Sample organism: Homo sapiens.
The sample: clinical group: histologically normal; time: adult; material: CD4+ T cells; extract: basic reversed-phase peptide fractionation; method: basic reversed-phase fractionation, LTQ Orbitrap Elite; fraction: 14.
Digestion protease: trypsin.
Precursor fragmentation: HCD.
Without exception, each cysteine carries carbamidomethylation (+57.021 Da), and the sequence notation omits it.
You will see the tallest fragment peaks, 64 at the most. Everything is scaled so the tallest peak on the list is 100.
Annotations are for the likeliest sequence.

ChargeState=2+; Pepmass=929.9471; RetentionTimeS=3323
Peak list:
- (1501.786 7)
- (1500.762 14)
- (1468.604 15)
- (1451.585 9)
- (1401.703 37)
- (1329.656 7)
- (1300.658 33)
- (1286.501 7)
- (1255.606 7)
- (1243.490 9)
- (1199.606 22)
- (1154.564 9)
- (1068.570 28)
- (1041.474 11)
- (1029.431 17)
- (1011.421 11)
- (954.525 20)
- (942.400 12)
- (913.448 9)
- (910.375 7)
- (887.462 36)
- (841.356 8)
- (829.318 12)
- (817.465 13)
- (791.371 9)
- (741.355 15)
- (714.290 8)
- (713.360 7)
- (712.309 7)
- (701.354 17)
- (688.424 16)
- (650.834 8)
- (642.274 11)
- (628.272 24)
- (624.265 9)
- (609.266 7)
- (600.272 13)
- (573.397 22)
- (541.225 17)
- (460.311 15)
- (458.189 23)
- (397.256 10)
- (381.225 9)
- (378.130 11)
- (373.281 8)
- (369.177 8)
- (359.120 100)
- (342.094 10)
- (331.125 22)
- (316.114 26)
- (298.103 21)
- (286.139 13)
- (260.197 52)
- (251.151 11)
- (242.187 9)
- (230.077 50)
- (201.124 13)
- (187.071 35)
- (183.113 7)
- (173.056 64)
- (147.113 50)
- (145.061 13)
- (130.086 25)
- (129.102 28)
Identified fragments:
147.113 → y1
260.197 → y2
373.281 → y3
460.311 → y4
573.397 → y5
688.424 → y6
817.465 → y7
954.525 → y8
1068.570 → y9
1199.606 → y10
1300.658 → y11
650.834 → y11^2
1401.703 → y12
701.354 → y12^2
1500.762 → y13
173.056 → b1
230.077 → b2
359.120 → b3
458.189 → b4
1286.501 → b11
129.102 → y1-18
130.086 → y1-17
242.187 → y2-18
541.225 → b5-18
642.274 → b6-18
1468.604 → b13-18
145.061 → a1
331.125 → a3
183.113 → VT-18 internal
187.071 → GE internal
201.124 → VT internal
286.139 → GEV internal
Candidate: (carb)-EGEVTTMNHEDLSLLK (0.99)
Modified residues: carbamylation on the N-terminus; Formula: C77H127N21O30S; Intensity explained: 68%; Cleavages seen: 15 of 15; From protein: ATP-dependent RNA helicase SUPV3L1, mitochondrial (SUPV3L1, Q8IYB8); Organism: Homo sapiens